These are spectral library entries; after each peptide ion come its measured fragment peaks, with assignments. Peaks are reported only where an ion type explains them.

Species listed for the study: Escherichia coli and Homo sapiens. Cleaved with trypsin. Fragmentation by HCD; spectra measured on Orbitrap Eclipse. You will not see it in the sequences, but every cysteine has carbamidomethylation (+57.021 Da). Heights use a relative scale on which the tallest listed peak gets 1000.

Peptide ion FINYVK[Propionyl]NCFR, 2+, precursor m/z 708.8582
1156.555(1000) y8
780.382(833) y5
233.165(824) a2
879.450(689) y6
120.081(681) imm(F)
1042.513(447) y7
375.203(335) b3
596.261(316) y4
261.160(294) b2
250.119(242) int NY-28
136.076(209) imm(Y)
175.119(172) y1
278.114(125) int NY
377.182(110) int NYV
1139.528(109) y8-17
482.218(87) y3
228.134(82) int IN
322.188(78) y2
510.272(74) a4
538.267(53) b4
ID confidence: good, 90%